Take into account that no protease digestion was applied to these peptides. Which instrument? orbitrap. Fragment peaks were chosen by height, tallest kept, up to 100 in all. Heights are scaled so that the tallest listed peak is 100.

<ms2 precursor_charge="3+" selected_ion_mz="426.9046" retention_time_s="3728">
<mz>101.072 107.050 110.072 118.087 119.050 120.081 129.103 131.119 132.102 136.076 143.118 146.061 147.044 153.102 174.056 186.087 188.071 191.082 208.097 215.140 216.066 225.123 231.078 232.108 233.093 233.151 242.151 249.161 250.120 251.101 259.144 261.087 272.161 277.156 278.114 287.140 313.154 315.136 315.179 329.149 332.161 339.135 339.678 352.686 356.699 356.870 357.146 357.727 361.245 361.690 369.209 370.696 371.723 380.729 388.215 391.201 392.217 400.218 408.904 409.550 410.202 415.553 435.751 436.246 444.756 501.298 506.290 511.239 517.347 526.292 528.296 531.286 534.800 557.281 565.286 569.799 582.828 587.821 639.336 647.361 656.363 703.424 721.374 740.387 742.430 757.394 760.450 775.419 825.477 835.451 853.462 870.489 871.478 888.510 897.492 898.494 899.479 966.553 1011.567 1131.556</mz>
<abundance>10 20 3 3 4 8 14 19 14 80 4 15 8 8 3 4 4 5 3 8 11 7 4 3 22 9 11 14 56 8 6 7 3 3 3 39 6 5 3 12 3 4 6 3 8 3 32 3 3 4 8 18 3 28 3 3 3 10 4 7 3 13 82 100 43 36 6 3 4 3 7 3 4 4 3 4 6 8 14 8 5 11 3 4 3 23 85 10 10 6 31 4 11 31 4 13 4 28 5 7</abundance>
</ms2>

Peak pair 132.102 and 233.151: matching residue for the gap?
Measured gap 101.049 versus residue mass 101.048: a match to threonine (T).

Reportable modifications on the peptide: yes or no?
Negative.

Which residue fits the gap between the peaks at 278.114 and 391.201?
The match is leucine or isoleucine (L/I): gap 113.087, residue mass 113.084.

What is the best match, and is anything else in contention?
NYLQGWRKTL
Match confidence: 99%
Other contenders: none

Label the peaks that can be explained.
Imm-Q 101.072
y1+ 132.102
Imm-Y 136.076
int QG 186.087
y2-H2O+ 215.140
y2+ 233.151
int LQ 242.151
int YL-CO 249.161
a2+ 250.120
b2-NH3+ 261.087
int YL 277.156
b2+ 278.114
y3+ 361.245
y6-H2O++ 371.723
y6++ 380.729
b3+ 391.201
y7-H2O++ 435.751
y7-NH3++ 436.246
y7++ 444.756
y8++ 501.298
y4+ 517.347
y9++ 582.828
y5+ 703.424
y6-H2O+ 742.430
y6+ 760.450
y7-H2O+ 870.489
y7-NH3+ 871.478
y7+ 888.510

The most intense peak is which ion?
m/z 436.246 corresponds to y7-NH3++, i.e. the last 7 residues (QGWRKTL), charge 2+ after loss of ammonia.